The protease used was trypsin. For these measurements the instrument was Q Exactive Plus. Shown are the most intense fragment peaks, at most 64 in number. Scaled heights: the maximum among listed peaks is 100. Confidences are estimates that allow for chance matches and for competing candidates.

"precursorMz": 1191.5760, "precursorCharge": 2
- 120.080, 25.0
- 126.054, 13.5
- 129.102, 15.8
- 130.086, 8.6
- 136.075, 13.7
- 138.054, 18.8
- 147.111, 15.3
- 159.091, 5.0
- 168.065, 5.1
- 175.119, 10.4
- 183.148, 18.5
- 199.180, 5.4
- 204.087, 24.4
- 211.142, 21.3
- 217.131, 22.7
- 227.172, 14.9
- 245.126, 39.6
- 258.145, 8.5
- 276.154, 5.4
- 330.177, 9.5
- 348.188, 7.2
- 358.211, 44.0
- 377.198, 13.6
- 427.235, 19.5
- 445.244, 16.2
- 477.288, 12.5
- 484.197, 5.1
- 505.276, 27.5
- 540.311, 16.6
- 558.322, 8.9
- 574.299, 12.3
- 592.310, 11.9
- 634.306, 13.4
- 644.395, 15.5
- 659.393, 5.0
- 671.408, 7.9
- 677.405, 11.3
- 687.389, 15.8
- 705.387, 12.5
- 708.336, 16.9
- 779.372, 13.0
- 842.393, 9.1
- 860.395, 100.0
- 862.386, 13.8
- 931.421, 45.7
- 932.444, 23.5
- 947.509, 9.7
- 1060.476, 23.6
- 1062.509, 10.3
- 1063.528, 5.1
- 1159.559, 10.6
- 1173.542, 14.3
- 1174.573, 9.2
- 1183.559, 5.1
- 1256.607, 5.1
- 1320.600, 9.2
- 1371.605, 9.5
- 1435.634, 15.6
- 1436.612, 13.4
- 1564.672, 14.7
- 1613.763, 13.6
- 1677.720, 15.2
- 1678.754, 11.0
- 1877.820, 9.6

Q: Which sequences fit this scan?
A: {"FPIFSILEDM[Oxidation]LEAPEEQTEK": "99%"}

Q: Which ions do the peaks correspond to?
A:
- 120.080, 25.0 [F immonium]
- 126.054, 13.5 [?]
- 129.102, 15.8 [y1-18]
- 130.086, 8.6 [y1-17]
- 136.075, 13.7 [?]
- 138.054, 18.8 [?]
- 147.111, 15.3 [y1]
- 159.091, 5.0 [?]
- 168.065, 5.1 [?]
- 175.119, 10.4 [?]
- 183.148, 18.5 [int(PI-28)]
- 199.180, 5.4 [int(IL-28)]
- 204.087, 24.4 [?]
- 211.142, 21.3 [int(PI)]
- 217.131, 22.7 [a2]
- 227.172, 14.9 [int(IL)]
- 245.126, 39.6 [b2]
- 258.145, 8.5 [y2-18]
- 276.154, 5.4 [y2]
- 330.177, 9.5 [int(IFS-18)]
- 348.188, 7.2 [int(IFS)]
- 358.211, 44.0 [b3]
- 377.198, 13.6 [y3]
- 427.235, 19.5 [?]
- 445.244, 16.2 [int(PIFS)]
- 477.288, 12.5 [?]
- 484.197, 5.1 [int(PEEQ)]
- 505.276, 27.5 [b4]
- 540.311, 16.6 [?]
- 558.322, 8.9 [int(PIFSI)]
- 574.299, 12.3 [b5-18]
- 592.310, 11.9 [b5]
- 634.306, 13.4 [y5]
- 644.395, 15.5 [?]
- 659.393, 5.0 [?]
- 671.408, 7.9 [int(PIFSIL)]
- 677.405, 11.3 [?]
- 687.389, 15.8 [b6-18]
- 705.387, 12.5 [b6]
- 708.336, 16.9 [?]
- 779.372, 13.0 [?]
- 842.393, 9.1 [y7-18]
- 860.395, 100.0 [y7]
- 862.386, 13.8 [?]
- 931.421, 45.7 [y8]
- 932.444, 23.5 [?]
- 947.509, 9.7 [b8]
- 1060.476, 23.6 [y9]
- 1062.509, 10.3 [?]
- 1063.528, 5.1 [?]
- 1159.559, 10.6 [?]
- 1173.542, 14.3 [y10]
- 1174.573, 9.2 [?]
- 1183.559, 5.1 [?]
- 1256.607, 5.1 [?]
- 1320.600, 9.2 [y11]
- 1371.605, 9.5 [?]
- 1435.634, 15.6 [y12]
- 1436.612, 13.4 [?]
- 1564.672, 14.7 [y13]
- 1613.763, 13.6 [?]
- 1677.720, 15.2 [y14]
- 1678.754, 11.0 [?]
- 1877.820, 9.6 [y16]

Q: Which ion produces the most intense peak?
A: The ion y7 accounts for m/z 860.395: the last 7 residues (PEEQTEK), charge 1+.

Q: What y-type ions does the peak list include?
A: y1, y2, y3, y5, y7, y8, y9, y10, y11, y12, y13, y14 and y16.

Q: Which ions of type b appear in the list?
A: b2, b3, b4, b5, b6 and b8.